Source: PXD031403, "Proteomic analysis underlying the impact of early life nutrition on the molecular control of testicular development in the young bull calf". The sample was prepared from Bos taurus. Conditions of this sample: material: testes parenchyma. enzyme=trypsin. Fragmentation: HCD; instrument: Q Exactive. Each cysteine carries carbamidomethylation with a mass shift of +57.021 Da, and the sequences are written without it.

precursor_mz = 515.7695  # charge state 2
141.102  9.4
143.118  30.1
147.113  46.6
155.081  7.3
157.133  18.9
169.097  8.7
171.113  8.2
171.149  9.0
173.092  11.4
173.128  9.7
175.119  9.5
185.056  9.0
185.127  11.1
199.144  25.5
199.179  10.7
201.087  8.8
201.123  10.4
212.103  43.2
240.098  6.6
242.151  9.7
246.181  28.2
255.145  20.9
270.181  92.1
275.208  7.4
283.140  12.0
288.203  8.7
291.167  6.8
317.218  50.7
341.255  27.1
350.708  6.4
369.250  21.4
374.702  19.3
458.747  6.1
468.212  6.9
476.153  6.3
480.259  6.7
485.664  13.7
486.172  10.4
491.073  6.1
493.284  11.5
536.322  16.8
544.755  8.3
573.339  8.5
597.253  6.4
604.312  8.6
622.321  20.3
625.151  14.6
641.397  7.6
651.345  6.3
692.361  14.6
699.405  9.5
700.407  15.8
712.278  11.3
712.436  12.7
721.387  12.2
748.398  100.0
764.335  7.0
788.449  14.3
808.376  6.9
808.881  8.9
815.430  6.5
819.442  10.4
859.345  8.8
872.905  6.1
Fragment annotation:
- y1, 175.119
- y4, 536.322
- y5, 651.345
- y6, 748.398
- y6++, 374.702
- y7, 819.442
- y8++, 458.747
- b3, 212.103
- b4, 283.140
- a4, 255.145
Proposed peptide: GGPAPDLTFR 0.99
Mods: none | Molecular formula: C46H71N13O14 | Mass error: +0.1 ppm | Intensity explained: 24% | Cleavages seen: 6 of 9 | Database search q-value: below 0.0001 | Protein match: Chondroitin sulfate proteoglycan 4 (CSPG4, F1MY84) | Species: Bos taurus | Measured neutral mass: 1029.524 Da | Order not fixed by the main ion series: L7-F9